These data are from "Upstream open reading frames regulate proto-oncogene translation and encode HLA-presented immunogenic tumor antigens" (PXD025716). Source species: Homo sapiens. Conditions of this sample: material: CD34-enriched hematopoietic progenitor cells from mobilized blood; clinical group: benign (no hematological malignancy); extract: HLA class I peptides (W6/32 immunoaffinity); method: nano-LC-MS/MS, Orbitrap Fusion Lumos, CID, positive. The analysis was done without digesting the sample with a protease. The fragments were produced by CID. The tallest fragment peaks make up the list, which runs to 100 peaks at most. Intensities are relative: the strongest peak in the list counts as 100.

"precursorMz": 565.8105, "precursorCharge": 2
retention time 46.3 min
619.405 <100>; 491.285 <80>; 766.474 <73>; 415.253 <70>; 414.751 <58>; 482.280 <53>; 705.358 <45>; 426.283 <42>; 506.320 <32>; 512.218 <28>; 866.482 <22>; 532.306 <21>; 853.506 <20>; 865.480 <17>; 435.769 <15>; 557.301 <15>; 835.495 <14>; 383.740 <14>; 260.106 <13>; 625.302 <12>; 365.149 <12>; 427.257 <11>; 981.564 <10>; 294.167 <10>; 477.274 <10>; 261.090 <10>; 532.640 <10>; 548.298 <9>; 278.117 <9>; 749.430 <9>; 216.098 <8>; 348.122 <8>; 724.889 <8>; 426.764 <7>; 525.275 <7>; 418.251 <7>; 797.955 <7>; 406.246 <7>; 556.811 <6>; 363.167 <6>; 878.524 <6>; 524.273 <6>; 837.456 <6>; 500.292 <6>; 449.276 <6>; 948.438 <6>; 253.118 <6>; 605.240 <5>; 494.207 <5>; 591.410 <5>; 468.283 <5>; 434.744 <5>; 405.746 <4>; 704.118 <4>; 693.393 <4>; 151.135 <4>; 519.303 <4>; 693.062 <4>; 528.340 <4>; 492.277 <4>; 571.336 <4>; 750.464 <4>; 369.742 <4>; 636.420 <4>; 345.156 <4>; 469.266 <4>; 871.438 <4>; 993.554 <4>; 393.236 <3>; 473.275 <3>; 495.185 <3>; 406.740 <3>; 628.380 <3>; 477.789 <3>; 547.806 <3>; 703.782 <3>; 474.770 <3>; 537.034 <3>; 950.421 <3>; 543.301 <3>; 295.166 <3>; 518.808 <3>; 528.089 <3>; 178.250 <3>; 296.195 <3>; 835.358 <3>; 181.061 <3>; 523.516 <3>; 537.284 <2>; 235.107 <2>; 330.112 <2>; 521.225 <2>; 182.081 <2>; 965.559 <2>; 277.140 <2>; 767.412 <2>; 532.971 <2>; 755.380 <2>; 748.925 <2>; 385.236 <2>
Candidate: HRVLIFSQM, probability 0.75; alternatively HRVLLFSQM, probability 0.25
Mass alone cannot separate the I and L versions.
Neutral mass: 1129.606 Da
Peak assignments, assuming the first: internal SQ 216.098, internal FS 235.107, y2-H2O 260.106, y2-NH3 261.090, b2-NH3 277.140, y2 278.117, b2 294.167, internal FSQ-H2O 345.156, y3-NH3 348.122, internal FSQ 363.167, y3 365.149, b6^2+ 383.740, b3 393.236, b7-H2O^2+ 418.251, b7^2+ 427.257, b8-H2O^2+ 482.280, b8^2+ 491.285, y4-H2O 494.207, b4 506.320, y4 512.218, p-H2O^2+ 556.811, p-NH3^2+ 557.301, a5 591.410, b5 619.405, y5 625.302, b6 766.474, b7-H2O 835.495, y7 837.456, b7 853.506, b8 981.564, y8 993.554